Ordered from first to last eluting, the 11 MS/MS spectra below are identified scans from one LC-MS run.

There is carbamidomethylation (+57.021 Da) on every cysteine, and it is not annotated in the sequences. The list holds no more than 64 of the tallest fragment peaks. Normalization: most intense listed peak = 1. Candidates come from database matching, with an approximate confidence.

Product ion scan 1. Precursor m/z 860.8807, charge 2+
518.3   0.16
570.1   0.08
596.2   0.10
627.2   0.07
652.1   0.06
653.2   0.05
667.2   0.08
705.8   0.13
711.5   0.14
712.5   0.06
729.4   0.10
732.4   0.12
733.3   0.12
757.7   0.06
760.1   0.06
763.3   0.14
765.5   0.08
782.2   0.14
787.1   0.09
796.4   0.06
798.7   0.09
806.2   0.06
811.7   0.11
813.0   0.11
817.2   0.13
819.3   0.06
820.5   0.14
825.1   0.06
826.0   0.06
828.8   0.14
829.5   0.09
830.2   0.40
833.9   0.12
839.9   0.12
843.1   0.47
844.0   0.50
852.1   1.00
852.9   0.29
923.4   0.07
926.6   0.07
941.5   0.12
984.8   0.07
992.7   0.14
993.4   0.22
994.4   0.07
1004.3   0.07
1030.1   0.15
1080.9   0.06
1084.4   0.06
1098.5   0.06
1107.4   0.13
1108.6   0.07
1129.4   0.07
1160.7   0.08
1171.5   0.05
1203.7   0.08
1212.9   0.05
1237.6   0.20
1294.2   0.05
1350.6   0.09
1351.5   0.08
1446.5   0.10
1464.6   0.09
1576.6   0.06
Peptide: EQINEDTEEDGGEKK [99%]
Identified fragments:
518.3  y5
992.7  y9
1107.4  y10
1350.6  y12
732.4  y13^2+
796.4  y14^2+
729.4  b6
830.2  b7
1203.7  b10
1446.5  b13
596.2  b5-H2O
941.5  b8-H2O
852.1  precursor-H2O^2+
1108.6  y10 iso1
1351.5  y12 iso1

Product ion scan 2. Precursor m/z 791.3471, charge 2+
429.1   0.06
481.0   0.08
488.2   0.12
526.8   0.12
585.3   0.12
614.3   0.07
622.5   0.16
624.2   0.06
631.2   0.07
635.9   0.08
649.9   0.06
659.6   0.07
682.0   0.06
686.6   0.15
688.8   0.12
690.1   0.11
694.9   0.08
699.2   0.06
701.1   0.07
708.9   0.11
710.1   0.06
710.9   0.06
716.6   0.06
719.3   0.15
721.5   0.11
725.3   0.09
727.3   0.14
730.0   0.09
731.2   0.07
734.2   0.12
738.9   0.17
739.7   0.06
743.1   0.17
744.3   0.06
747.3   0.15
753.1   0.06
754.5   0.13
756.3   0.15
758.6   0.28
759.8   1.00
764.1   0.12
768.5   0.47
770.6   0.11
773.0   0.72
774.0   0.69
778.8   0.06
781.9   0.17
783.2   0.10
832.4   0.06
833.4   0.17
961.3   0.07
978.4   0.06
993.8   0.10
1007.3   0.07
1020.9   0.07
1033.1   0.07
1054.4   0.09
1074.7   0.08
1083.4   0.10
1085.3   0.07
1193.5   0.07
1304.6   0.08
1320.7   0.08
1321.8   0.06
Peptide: NYTENKPSCPEDK [90%]
Identified fragments:
488.2  y4
832.4  y7
481.0  y8^2+
1304.6  y11
1320.7  b11
631.2  y5-NH3
1321.8  b11 iso1

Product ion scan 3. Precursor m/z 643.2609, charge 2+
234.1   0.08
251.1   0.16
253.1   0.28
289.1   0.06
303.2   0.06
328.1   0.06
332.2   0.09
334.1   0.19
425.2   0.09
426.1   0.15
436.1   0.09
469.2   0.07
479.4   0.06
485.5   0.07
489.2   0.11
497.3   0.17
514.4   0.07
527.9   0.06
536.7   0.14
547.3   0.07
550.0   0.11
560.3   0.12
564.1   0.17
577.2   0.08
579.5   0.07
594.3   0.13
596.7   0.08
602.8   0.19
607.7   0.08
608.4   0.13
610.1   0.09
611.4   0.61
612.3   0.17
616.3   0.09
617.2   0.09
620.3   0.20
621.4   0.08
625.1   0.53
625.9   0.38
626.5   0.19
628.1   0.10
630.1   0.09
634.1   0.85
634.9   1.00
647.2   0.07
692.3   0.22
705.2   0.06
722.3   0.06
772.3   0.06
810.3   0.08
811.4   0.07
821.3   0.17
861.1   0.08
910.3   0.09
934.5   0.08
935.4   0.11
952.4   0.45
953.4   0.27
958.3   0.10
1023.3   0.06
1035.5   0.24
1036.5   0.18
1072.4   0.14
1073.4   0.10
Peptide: WM(+15.99)MEQQM(+15.99)NR [99%]
Identified fragments:
289.1  y2
436.1  y3
692.3  y5
821.3  y6
952.4  y7
334.1  b2
594.3  b4
722.3  b5
547.3  y4-NH3
934.5  y7-H2O
935.4  y7-NH3
705.2  b5-NH3
634.1  precursor-H2O^2+
953.4  y7 iso1

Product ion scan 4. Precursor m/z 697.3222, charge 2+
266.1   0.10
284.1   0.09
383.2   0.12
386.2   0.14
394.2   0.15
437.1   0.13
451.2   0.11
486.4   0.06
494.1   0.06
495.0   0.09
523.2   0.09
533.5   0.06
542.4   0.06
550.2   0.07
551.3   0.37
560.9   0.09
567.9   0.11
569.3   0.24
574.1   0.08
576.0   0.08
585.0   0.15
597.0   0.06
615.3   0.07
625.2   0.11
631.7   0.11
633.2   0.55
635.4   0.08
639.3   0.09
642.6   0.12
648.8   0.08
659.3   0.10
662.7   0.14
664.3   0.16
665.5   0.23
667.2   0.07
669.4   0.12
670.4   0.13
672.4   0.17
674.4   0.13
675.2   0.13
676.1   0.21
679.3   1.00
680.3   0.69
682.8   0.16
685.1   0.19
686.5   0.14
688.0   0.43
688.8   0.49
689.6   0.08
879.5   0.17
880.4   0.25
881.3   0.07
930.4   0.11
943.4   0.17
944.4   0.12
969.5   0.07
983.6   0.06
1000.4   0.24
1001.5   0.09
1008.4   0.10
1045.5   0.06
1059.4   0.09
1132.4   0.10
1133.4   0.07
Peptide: (-17.03)-QNPAGPGSSGGDPAAK [90%]
Identified fragments:
386.2  y4
615.3  y7
943.4  y11
1000.4  y12
585.0  y14^2+
394.2  b4
451.2  b5
1008.4  b12
983.6  y12-NH3
674.4  b8-H2O
675.2  b8-NH3
688.0  precursor-H2O^2+
944.4  y11 iso1
1001.5  y12 iso1

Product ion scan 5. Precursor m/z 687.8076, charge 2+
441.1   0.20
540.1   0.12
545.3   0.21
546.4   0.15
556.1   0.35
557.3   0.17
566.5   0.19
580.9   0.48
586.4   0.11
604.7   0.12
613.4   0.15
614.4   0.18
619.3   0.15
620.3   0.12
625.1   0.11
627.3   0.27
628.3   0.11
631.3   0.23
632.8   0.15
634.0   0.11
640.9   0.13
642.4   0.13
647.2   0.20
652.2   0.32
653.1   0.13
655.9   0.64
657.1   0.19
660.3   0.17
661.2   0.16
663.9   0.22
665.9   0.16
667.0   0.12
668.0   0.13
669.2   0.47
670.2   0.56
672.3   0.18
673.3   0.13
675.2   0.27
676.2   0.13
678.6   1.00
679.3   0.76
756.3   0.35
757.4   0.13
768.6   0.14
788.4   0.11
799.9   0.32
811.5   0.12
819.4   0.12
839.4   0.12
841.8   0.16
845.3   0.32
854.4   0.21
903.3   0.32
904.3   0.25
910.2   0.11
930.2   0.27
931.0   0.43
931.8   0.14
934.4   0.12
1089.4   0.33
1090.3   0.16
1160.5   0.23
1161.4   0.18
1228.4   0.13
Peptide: LTAWM(+15.99)EADFM(+15.99)K [99%]
Identified fragments:
441.1  y3
556.1  y4
627.3  y5
756.3  y6
903.3  y7
1089.4  y8
545.3  y8^2+
1160.5  y9
580.9  y9^2+
631.3  y10^2+
619.3  b5
819.4  b7
934.4  b8
1228.4  b10
678.6  precursor-H2O^2+
557.3  y4 iso1
628.3  y5 iso1
757.4  y6 iso1
1090.3  y8 iso1
1161.4  y9 iso1

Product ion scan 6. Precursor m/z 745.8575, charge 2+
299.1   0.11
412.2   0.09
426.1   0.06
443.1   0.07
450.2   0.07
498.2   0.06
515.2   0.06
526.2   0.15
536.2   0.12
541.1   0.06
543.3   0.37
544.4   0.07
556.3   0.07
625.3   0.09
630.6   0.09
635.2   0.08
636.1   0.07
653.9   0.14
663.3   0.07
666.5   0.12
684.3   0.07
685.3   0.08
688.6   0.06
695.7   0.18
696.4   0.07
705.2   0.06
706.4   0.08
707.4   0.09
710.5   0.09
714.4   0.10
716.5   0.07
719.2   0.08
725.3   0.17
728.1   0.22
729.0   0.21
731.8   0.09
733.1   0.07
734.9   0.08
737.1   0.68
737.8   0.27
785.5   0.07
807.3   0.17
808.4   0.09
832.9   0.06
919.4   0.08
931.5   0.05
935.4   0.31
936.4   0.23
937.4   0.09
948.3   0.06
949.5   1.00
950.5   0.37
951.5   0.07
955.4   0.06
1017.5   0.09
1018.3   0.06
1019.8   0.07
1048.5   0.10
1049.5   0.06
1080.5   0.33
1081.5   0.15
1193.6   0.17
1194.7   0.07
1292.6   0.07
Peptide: TPDELQTAVEEMK [99%]
Identified fragments:
536.2  y4
635.2  y5
706.4  y6
807.3  y7
935.4  y8
1048.5  y9
1292.6  y11
695.7  y12^2+
443.1  b4
556.3  b5
684.3  b6
785.5  b7
955.4  b9
737.1  precursor-H2O^2+
808.4  y7 iso1
936.4  y8 iso1
1049.5  y9 iso1

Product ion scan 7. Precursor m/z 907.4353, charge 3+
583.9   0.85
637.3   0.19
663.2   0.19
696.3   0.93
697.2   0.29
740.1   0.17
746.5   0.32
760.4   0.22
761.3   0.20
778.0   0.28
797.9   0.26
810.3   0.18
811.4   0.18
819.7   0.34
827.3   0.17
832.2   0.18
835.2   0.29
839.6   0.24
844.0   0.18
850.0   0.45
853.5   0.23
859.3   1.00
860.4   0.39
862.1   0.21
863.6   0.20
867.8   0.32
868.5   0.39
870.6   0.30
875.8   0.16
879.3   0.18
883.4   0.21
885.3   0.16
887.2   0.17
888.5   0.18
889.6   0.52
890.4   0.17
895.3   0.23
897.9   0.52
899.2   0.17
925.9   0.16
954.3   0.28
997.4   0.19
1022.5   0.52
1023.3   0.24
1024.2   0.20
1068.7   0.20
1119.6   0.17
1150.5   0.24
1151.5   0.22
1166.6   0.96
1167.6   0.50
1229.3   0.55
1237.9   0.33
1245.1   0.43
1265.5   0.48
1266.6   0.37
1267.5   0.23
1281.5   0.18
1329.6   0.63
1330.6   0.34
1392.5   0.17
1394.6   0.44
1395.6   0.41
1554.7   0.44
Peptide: M(+15.99)VPPDAPSSVSTGSPQPPSFTYAQQK [90%]
Identified fragments:
637.3  y5
885.3  y7
1166.6  y10
583.9  y10^2+
740.1  y13^2+
1237.9  y24^2+
997.4  b10
1329.6  b14
1554.7  b16
778.0  b16^2+
853.5  y16-H2O^2+
1150.5  b23-H2O^2+
696.3  y12^2+ or a7
1167.6  y10 iso1
1330.6  b14 iso1

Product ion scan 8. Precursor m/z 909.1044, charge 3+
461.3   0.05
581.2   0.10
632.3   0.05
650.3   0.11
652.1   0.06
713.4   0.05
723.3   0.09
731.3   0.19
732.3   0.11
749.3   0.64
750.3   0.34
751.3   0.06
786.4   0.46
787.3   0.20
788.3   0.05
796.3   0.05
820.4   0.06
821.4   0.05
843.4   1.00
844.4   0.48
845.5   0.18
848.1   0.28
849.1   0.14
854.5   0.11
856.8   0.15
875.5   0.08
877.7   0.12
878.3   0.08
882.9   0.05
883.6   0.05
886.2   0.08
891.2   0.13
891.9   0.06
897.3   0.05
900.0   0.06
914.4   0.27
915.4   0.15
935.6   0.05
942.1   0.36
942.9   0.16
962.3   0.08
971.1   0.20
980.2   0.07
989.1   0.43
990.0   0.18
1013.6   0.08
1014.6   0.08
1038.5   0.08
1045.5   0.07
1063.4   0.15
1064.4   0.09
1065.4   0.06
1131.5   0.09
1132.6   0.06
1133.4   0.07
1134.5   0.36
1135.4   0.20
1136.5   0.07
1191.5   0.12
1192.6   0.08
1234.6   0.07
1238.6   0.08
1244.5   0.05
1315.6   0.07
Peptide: SM(+15.99)ATSGVVPGGGFM(+15.99)ASATAVAGPEVQTGR [90%]
Identified fragments:
461.3  y4
786.4  y7
843.4  y8
914.4  y9
1013.6  y10
883.6  y18^2+
989.1  y21^2+
1038.5  y22^2+
650.3  b7
749.3  b8
856.8  b19^2+
942.1  b21^2+
632.3  b7-H2O
731.3  b8-H2O
1238.6  b27-H2O^2+ or y13-H2O
732.3  b8-H2O iso1
750.3  b8 iso1
787.3  y7 iso1
844.4  y8 iso1
915.4  y9 iso1

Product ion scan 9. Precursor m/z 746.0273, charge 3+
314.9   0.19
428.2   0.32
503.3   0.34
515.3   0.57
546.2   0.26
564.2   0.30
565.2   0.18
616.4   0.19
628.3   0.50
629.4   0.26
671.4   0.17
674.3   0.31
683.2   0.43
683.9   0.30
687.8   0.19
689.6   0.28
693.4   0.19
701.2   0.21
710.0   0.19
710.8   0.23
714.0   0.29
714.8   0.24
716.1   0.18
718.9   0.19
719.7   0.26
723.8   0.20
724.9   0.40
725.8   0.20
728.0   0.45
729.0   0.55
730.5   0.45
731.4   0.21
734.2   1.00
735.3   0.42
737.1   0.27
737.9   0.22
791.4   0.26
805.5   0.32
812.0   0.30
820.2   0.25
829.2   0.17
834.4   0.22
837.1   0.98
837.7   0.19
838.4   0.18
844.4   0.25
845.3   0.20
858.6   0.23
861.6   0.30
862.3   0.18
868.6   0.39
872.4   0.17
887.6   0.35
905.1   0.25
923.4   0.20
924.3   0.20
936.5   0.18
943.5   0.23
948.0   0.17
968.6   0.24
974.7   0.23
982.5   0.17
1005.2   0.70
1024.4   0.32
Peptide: IDFSTPFQVEEVDDVSPSPK [90%]
Identified fragments:
428.2  y4
515.3  y5
844.4  y8
943.5  y9
837.1  y15^2+
887.6  y16^2+
564.2  b5
936.5  b8
812.0  b14^2+
861.6  b15^2+
905.1  b16^2+
546.2  b5-H2O

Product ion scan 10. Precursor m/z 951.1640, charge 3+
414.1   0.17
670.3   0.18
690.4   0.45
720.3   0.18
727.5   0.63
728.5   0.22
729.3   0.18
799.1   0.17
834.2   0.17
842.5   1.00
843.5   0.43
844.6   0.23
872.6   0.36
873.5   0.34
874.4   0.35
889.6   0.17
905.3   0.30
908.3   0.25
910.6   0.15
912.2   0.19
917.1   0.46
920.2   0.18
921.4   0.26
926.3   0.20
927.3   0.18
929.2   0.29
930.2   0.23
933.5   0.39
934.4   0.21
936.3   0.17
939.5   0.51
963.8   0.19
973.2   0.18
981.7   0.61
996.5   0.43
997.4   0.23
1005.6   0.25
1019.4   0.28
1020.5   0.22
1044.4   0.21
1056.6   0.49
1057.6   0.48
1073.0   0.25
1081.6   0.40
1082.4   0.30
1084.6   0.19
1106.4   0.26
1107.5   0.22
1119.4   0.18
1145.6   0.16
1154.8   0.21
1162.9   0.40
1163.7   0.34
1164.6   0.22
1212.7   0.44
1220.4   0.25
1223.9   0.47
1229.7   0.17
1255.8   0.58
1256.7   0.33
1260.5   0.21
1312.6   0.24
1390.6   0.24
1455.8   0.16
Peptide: NAEVLYSIESGNIGNSFTIDPILGSIK [90%]
Identified fragments:
727.5  y7
842.5  y8
1056.6  y10
917.1  y18^2+
981.7  y19^2+
1081.6  y21^2+
1162.9  y22^2+
414.1  b4
690.4  b6
1019.4  b9
1106.4  b10
1390.6  b13
1005.6  b19^2+
1145.6  b11-H2O
889.6  b17-H2O^2+
996.5  b19-H2O^2+
728.5  y7 iso1
843.5  y8 iso1
1020.5  b9 iso1
1107.5  b10 iso1

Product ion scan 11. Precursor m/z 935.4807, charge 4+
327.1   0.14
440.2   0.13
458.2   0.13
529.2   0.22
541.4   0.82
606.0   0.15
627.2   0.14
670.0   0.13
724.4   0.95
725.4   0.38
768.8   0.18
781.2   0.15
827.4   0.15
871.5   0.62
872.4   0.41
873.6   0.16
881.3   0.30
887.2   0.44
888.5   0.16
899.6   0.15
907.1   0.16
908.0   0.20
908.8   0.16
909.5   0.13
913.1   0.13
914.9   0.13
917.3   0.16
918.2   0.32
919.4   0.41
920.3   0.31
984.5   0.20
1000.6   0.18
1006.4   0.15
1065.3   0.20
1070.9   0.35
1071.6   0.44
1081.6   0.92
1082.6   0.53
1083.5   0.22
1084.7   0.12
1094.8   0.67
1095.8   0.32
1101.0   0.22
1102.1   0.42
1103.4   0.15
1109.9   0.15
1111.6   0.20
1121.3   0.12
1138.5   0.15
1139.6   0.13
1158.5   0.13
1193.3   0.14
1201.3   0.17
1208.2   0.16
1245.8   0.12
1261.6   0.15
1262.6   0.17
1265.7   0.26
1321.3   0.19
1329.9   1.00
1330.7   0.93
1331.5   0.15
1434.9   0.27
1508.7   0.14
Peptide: DQTIAPSSSLFNPEDFKPLDPTQEPIFPPELLR [90%]
Identified fragments:
627.2  y5
724.4  y6
871.5  y7
984.5  y8
1081.6  y9
541.4  y9^2+
606.0  y10^2+
670.0  y11^2+
1070.9  y28^3+
1094.8  y29^3+
458.2  b4
529.2  b5
1261.6  b12
1102.1  b20^2+
1201.3  b22^2+
1329.9  b24^2+
1434.9  b26^2+
1508.7  b27^2+
327.1  b3-H2O
440.2  b4-H2O
725.4  y6 iso1
872.4  y7 iso1
1082.6  y9 iso1

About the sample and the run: Sample source (organism): Mus musculus. Experimental condition: material: aortic arch; genotype: Ldlr knockout; medium: high-fat diet; time: 15 weeks of treatment; treatment: control antisense oligonucleotide (ASO-CT). Proteolytic enzyme: trypsin. Peptides were fragmented with CID and the spectra were recorded on Orbitrap Fusion Lumos. Fragments were measured at unit resolution, so match them within 0.5 m/z.